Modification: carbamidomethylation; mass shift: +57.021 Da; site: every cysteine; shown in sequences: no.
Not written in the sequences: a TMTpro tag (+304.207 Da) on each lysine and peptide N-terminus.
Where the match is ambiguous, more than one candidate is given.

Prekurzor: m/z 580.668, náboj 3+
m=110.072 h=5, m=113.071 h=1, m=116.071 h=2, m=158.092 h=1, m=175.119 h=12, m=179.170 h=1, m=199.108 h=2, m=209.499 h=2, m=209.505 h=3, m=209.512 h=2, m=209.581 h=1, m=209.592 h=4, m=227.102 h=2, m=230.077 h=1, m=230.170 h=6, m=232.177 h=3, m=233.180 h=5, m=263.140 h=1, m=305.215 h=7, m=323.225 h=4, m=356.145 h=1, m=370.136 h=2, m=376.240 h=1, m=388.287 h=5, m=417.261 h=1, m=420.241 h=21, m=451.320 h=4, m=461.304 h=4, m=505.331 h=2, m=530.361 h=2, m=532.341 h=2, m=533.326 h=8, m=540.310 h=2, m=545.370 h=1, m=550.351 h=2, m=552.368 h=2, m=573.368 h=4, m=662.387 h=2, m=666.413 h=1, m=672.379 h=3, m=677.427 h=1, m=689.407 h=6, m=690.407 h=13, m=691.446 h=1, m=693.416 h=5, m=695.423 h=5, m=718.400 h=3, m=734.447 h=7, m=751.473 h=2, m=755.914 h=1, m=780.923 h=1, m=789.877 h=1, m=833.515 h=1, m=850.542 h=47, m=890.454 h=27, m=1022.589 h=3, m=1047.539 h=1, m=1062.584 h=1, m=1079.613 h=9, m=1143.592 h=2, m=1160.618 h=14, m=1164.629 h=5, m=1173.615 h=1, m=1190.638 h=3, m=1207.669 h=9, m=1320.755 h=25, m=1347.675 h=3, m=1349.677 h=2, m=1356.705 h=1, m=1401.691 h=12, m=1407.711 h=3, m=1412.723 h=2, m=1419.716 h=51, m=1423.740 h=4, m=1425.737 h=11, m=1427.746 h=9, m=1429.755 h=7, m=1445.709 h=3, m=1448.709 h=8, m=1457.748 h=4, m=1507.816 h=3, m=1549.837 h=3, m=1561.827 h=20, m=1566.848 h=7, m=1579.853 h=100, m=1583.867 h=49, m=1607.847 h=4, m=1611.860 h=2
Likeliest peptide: DIQGGDVGSKR
Reliability: very strong
Modified residues: only the fixed ones; Molecular formula: C61[13C]14H128N18[15N]4O24; Matched intensity: 32%; Taxon: Python bivittatus; Neutral mass: 1738.982 Da
Annotation: 850.54: y5, 890.45: b6, 1320.76: y10, 420.24: b1, 690.41: a4, 175.12: y1, 1079.61: y8, 1207.67: y9, 533.33: b2, 734.45: y4-NH3, 305.22: whole tag, 1022.59: y7, 1190.64: y9-NH3, 718.40: b4, 540.31: y8^2, 751.47: y4, 505.33: a2, 158.09: y1-NH3, 376.24: y4^2, 833.52: y5-NH3, 677.43: y3-NH3, 1062.58: y8-NH3, 230.08: internal GGD, 417.26: y5-NH3^2

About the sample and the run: Species: Python bivittatus. The sample: material: heart ventricle tissue; mixed: pooled feeding timepoints (TMT multiplex). Digestion was done with trypsin. The mass spectrometer was Q Exactive HF-X. Where isotope peaks gave a fragment's charge, it was converted to its singly charged m/z.